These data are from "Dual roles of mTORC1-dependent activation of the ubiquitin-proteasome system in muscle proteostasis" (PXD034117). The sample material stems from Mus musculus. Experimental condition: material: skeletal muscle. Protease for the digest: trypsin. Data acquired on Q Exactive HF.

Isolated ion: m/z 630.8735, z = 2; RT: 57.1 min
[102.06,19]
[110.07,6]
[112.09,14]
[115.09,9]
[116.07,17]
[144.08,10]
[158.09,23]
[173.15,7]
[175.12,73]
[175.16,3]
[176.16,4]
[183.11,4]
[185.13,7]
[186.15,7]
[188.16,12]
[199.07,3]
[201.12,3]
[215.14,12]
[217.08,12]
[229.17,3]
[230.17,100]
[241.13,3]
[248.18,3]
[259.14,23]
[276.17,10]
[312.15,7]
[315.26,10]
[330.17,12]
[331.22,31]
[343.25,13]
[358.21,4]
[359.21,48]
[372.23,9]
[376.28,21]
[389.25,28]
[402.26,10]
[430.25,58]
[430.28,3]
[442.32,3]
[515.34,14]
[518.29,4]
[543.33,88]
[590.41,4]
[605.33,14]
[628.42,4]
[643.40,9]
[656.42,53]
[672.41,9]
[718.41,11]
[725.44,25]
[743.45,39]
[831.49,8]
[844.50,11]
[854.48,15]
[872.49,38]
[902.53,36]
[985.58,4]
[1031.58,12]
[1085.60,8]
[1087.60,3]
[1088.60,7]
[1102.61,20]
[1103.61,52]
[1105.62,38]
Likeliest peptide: (+229.16)-EALISQ(+0.98)LTR, 99%
Mods: a TMT 6/10/11-plex tag on the N-terminus and deamidation on Q6
Molecular formula: C52[13C]4H98N13[15N]O18
Precursor mass error: +2.9 ppm
Backbone bonds with an ion: 8 of 8
Peak labels: y_1 = 175.12 | y_2 = 276.17 | y_3 = 389.25 | y_4 = 518.29 | y_5 = 605.33 | y_6 = 718.41 | y_7 = 831.49 | y_8 = 902.53 | b_1 = 359.21 | b_2 = 430.25 | b_3 = 543.33 | b_4 = 656.42 | b_5 = 743.45 | b_6 = 872.49 | b_7 = 985.58 | y_1-NH3 = 158.09 | y_2-NH3 = 259.14 | y_3-NH3 = 372.23 | b_5-H2O = 725.44 | b_6-H2O = 854.48 | a_1 = 331.22 | a_2 = 402.26 | a_3 = 515.34 | a_4 = 628.42 | a_6 = 844.50 | IS-H2O internal = 183.11 | AL internal = 185.13 | SQ(+0.98)-H2O internal = 199.07 | IS internal = 201.12 | LT internal = 215.14 | SQ(+0.98) internal = 217.08 | ISQ(+0.98)-H2O internal = 312.15 | ISQ(+0.98) internal = 330.17 | Imm-E = 102.06 | Imm-R-NH3 = 112.09 | intact tag = 230.17